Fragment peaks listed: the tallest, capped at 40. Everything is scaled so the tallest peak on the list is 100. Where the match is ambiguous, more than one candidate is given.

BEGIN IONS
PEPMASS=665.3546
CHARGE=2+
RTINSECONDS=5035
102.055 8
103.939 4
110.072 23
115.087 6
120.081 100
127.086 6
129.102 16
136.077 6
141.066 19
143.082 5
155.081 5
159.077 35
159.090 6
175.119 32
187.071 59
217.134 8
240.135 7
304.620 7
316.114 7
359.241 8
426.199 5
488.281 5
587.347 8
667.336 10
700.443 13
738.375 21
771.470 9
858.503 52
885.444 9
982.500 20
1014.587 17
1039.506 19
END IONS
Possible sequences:
1. GEEGVSAIVEAIR: 99%
Mods: none
Explained intensity: 46%
Cleavages seen: 9 of 12
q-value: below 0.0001
Precursor neutral mass: 1328.695 Da
Order not shown by the fragments: G1-E2, G4-V5, A11-I12
Fragment ions:
102.055	imm(E)
159.077	a2
175.119	y1
187.071	b2
316.114	b3
359.241	y3
488.281	y4
587.347	y5
700.443	y6
771.470	y7
858.503	y8
1014.587	y10
Probable second peptide in the scan: SGFGPFASEIYR, 2+, precursor 665.83. Ions: y5 667.336, y6 738.375, y7 885.444, y8 982.500

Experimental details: This sample is of Microbacterium sp. LEw-1055 origin. The sample: strain: Viu22. Digestion was done with trypsin. MS used: Q Exactive HF.